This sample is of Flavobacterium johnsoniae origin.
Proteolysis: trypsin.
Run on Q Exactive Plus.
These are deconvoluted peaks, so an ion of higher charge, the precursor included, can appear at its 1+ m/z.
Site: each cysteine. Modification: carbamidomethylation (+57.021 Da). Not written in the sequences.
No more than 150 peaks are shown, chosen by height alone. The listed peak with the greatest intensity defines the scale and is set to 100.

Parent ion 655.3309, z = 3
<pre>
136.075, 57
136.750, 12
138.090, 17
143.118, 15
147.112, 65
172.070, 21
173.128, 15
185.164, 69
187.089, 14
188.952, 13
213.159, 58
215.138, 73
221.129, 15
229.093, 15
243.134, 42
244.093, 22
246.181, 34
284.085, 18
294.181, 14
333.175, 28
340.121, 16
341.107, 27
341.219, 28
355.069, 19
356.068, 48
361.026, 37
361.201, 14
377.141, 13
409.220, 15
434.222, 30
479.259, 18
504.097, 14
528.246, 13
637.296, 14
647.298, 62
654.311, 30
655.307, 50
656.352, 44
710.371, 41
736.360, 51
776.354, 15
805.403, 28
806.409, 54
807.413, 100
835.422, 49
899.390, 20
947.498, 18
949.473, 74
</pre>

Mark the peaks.
949.473: y8, 185.164: a2, 147.112: y1, 213.159: b2, 736.360: y6, 835.422: y7, 246.181: y2, 341.219: b3, 409.220: y7-H2O 2+, 361.201: y3, 377.141: internal-NFD

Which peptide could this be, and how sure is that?
VLQPLSM[Oxidation]TENVNNFDVK 0.99

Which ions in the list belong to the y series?
y1, y2, y3, y6, y7 and y8.

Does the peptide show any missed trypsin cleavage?
Count: 0.

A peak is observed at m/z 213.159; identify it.
The ion at m/z 213.159 is b2, corresponding to the first 2 residues (VL), charge 1+.

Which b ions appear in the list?
b2 and b3.